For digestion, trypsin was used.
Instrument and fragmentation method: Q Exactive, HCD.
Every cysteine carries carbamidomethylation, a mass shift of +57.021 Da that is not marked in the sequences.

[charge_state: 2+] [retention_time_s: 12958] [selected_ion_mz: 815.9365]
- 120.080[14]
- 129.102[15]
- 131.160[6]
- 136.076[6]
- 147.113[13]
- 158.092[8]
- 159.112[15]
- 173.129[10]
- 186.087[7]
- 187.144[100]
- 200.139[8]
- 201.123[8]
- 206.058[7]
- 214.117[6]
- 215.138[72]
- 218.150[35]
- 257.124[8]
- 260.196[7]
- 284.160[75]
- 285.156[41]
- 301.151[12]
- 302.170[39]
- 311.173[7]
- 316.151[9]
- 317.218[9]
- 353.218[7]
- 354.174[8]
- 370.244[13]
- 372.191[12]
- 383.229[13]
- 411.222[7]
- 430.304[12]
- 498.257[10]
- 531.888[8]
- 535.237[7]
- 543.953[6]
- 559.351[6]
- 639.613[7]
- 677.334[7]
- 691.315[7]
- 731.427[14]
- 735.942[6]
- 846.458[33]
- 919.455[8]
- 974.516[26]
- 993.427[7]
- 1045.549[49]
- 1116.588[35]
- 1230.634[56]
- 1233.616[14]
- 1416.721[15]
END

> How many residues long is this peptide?
16 residues long.

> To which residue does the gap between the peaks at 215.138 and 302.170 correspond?
The match is serine (S): gap 87.032, residue mass 87.032.

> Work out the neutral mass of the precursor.
1629.858 Da [(m/z − 1.00728) × 2].

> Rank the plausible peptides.
TLSVNAAQDATELVAK, 99%

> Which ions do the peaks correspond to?
y1	147.113
y2	218.150
y3	317.218
y4	430.304
y5	559.351
y7	731.427
y8	846.458
y9	974.516
y10	1045.549
y11	1116.588
y12	1230.634
y14	1416.721
b2	215.138
b3	302.170
y1-H2O	129.102
y2-H2O	200.139
y2-NH3	201.123
b3-H2O	284.160
b4-H2O	383.229
b5-NH3	498.257
a2	187.144
int NA-CO	158.092
int NA	186.087
int VN	214.117
int NAA	257.124
int VNA	285.156
int SVN	301.151

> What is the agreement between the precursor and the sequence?
Calculated m/z 815.9360 implies an error of +0.7 ppm.

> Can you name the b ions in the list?
b2 and b3.